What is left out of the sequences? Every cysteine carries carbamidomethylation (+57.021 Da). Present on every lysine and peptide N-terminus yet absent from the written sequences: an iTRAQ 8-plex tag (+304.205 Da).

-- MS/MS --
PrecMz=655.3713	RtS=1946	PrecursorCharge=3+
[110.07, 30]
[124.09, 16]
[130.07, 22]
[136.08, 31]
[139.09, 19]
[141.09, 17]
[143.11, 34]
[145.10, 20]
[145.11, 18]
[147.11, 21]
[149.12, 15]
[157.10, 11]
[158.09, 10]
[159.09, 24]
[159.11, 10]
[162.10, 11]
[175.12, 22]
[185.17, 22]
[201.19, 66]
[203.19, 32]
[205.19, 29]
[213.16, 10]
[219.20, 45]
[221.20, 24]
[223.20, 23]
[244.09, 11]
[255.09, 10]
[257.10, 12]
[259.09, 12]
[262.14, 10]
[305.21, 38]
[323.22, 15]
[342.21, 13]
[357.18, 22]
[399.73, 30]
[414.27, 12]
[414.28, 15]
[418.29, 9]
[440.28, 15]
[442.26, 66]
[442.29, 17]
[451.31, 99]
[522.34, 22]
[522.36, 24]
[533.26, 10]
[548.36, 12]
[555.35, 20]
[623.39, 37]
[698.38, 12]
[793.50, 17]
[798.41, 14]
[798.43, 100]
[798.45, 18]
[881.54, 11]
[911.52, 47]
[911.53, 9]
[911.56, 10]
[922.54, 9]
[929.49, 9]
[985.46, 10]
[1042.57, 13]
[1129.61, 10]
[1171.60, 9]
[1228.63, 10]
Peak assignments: 451.31: y1 +K, 522.36: y2 +A, 623.39: y3 +T, 793.50: y5 +GL, 922.54: y6 +E, 442.26: b1 +H, 555.35: b2 +L, 342.21: b3²⁺ +Q, 798.43: b4 +D, 911.53: b5 +L, 1042.57: b6 +M, 1171.60: b7 +E, 1228.63: b8 +G, 414.28: a1, 305.21: intact tag
Assignment: HLQDLMEGLTAK [99%]
Formula: C72[13C]14H146N22[15N]2O25S | Precursor error: -5.2 ppm | Matched intensity: 34% | Bond coverage: 11 of 11 | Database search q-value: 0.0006 | From protein: DNA topoisomerase I (TOP1, A0ABI7ZFF4) | Precursor neutral mass: 1963.092 Da | Order not fixed by the main ion series: none

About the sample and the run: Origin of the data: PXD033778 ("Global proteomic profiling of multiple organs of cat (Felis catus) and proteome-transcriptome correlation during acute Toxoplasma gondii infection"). In terms of species, the sample is from Felis catus. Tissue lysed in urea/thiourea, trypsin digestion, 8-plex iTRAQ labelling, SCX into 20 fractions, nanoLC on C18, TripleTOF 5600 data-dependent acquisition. Sample details: time: 7 days post-infection. Digestion: trypsin. The instrument was TripleTOF 5600.